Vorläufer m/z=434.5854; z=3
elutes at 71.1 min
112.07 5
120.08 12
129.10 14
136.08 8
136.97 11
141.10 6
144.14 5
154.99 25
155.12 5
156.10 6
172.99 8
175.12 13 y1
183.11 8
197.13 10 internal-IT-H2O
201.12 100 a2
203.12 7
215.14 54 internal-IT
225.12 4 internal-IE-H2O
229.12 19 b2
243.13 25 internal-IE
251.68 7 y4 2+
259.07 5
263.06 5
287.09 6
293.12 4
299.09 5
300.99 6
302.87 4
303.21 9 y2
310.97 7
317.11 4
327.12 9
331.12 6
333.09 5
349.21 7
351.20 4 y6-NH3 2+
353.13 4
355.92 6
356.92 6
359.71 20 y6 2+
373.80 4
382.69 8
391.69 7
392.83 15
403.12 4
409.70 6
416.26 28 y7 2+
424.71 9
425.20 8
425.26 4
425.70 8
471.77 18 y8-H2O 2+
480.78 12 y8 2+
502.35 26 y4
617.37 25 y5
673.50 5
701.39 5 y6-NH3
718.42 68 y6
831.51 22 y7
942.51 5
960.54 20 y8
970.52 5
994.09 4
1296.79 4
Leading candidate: DLIEITDAKKR (confidence 99%)
Modifications: none | Formula: C56H100N16O19 | Calculated mass: 1300.7351 Da | Precursor error: -0.5 ppm | Intensity explained: 62% | Bond coverage: 8 of 10 | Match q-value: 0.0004 | Precursor neutral mass: 1300.734 Da | Order not shown by the fragments: D1-L2, A8-K9

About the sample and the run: In terms of species, the sample is from Homo sapiens. Conditions of this sample: material: peripheral blood mononuclear cells; clinical group: acute myeloid leukemia; extract: HLA-bound peptides (immunoprecipitation). The experiment did not involve protease digestion of the sample. Peptides were fragmented with HCD.